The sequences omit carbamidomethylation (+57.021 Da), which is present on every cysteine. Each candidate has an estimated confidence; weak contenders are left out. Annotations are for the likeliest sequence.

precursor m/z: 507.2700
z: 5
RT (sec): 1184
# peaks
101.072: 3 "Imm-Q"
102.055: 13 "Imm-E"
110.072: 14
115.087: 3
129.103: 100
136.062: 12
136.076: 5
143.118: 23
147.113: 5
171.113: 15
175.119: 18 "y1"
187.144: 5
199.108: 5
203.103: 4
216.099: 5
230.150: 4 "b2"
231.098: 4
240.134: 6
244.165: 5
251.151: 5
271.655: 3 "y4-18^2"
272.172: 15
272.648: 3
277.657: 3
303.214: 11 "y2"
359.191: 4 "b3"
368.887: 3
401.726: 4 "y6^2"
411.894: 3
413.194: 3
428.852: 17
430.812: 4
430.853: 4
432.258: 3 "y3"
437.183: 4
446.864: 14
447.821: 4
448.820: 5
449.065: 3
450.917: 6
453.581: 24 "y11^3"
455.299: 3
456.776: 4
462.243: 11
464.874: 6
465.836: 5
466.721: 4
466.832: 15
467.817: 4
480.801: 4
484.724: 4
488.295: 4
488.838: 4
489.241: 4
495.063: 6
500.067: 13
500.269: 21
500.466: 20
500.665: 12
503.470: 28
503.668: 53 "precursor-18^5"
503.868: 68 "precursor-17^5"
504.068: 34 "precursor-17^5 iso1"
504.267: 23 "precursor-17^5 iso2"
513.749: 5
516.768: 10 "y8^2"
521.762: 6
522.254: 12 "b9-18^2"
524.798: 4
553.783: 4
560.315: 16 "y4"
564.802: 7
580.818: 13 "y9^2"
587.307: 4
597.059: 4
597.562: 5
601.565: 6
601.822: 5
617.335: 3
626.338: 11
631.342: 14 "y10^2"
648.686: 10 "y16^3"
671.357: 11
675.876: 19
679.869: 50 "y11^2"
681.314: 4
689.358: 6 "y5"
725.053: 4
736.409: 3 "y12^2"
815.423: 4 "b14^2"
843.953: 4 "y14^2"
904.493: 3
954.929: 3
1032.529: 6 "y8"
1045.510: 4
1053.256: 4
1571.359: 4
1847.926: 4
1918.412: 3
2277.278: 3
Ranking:
  KTETQ(+0.98)EKNTLPTKETIEQEKR (favoured, 75%)
  KTETQEKNTLPTKETIEQEKR isolated at M+1 (outside chance, 20%)
  KTETQEKN(+0.98)TLPTKETIEQEKR (outside chance, 5%)
From protein: Thymosin beta-10 (TMSB10, P63313)
Position in protein: 20-40
Taxon: Homo sapiens

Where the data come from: The sample is from Homo sapiens. Cleavage enzyme: trypsin. The fragmentation method was HCD.